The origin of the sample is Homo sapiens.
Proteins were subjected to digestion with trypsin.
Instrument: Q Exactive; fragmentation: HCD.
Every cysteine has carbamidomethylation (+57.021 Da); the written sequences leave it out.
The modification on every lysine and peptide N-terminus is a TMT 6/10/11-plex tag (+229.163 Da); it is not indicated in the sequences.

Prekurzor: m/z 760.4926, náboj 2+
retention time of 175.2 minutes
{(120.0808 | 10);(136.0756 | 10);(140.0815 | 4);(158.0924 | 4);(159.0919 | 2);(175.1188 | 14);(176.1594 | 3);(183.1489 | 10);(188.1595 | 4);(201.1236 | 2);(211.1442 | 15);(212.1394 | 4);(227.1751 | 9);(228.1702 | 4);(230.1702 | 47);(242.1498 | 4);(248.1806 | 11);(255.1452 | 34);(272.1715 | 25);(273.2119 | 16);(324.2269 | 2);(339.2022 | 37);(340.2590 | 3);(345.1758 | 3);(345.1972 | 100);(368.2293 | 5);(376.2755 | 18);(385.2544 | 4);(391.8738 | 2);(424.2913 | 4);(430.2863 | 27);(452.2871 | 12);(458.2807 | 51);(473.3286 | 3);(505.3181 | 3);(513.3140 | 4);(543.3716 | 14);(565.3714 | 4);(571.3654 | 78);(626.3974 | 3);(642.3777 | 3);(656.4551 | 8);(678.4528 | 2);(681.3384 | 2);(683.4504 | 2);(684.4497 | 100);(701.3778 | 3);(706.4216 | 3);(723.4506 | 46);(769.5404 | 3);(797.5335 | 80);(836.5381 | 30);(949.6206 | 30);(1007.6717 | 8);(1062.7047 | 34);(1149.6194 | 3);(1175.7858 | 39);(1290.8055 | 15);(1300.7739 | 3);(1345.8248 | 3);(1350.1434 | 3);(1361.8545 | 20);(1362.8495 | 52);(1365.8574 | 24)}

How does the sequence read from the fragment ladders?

Charge 2+ and m/z 760.4926 put the neutral mass of the precursor at 1518.971 Da.

y ions: C-terminus first, starting mass water plus a proton (19.018):
y1 175.1188: +156.1010 = R
y2 272.1715: +97.0527 = P
y3 385.2544: +113.0829 = L/I
y4 513.3140: +128.0596 = Q
y5 626.3974: +113.0834 = L/I
y6 723.4506: +97.0532 = P
y7 836.5381: +113.0875 = L/I
y8 949.6206: +113.0825 = L/I
y9 1062.7047: +113.0841 = L/I
y10 1175.7858: +113.0811 = L/I
Step from the final y ion to the whole peptide (MH+): 344.19 = D with the terminal +229.16

b ladder as read from the N-terminus, with a proton (1.007) as the base:
b1 345.1972: +344.1899 = D with the terminal +229.16
b2 458.2807: +113.0835 = L/I
b3 571.3654: +113.0847 = L/I
b4 684.4497: +113.0843 = L/I
b5 797.5335: +113.0838 = L/I
b7 1007.6717: +210.1382 = tentatively L/I + P, order unknown

Spectrum assigned to DILLLPLQLPR (calc. 1518.970 Da). Caveat: nothing in these steps tells L from I.

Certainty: almost certain, 99%
Interpreted peaks: [(158.0924, "y1-NH3"), (175.1188, "y1"), (183.1489, "int. LP-CO"), (211.1442, "int. LP"), (227.1751, "int. IL"), (230.1702, "intact tag"), (242.1498, "int. LQ"), (255.1452, "y2-NH3"), (272.1715, "y2"), (324.2269, "int. LLP"), (339.2022, "int. PLQ"), (340.2590, "int. ILL"), (345.1972, "b1"), (368.2293, "y3-NH3"), (385.2544, "y3"), (430.2863, "a2"), (452.2871, "int. LPLQ"), (458.2807, "b2"), (513.3140, "y4"), (543.3716, "a3"), (571.3654, "b3"), (626.3974, "y5"), (656.4551, "a4"), (684.4497, "b4"), (706.4216, "y6-NH3"), (723.4506, "y6"), (769.5404, "a5"), (797.5335, "b5"), (836.5381, "y7"), (949.6206, "y8"), (1007.6717, "b7"), (1062.7047, "y9"), (1175.7858, "y10")]